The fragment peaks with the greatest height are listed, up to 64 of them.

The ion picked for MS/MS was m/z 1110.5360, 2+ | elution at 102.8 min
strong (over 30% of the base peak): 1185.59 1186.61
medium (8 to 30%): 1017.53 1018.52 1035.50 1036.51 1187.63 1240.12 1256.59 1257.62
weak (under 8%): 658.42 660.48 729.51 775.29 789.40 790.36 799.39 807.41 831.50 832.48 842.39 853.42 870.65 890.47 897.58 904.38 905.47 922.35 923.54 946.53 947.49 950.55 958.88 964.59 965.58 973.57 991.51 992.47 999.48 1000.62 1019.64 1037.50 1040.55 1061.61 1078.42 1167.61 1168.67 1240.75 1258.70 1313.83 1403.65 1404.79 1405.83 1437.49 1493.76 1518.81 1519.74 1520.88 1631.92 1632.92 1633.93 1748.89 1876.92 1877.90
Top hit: GTMWILDFAPPTDSSQQPTK (confidence 90%)
Elemental formula: C99H150N24O32S
Mass error: +0.3 ppm
Explained intensity: 40%
Cleavages seen: 8 of 19
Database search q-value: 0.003
Protein: Membrane lipoprotein (mhp640, Q5ZZR7)
Protein positions: 360-379
Observed mass: 2219.057 Da
Residues whose order the peaks leave open: G1-I5, S14-K20
Assigned peaks: y11 = 1185.59, b9 = 1035.50, b9-NH3 = 1018.52, b9-H2O = 1017.53, y12 = 1256.59, y11-NH3 = 1168.67, b8 = 964.59, b9-NH3 isotope = 1019.64, y7 = 775.29, y11-H2O = 1167.61, y9 = 991.51, y13 = 1403.65, y15 = 1631.92, y14 = 1518.81, y15-H2O++ = 807.41, b7-H2O = 799.39, y9 isotope = 992.47, y8 = 890.47

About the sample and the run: The study's record names Mesomycoplasma hyopneumoniae 232 and Mycoplasma feriruminatoris. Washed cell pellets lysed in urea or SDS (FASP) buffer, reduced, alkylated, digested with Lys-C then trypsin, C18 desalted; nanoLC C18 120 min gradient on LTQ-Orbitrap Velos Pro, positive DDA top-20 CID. Sample conditions: strain: 232; material: cells; medium: Hayflick medium without glucose with 0.5% sodium pyruvate; time: 48 h growth. The peptides result from digestion with trypsin. How were the spectra acquired? On LTQ Orbitrap Velos, using CID. Fragment tolerance: 0.5 m/z.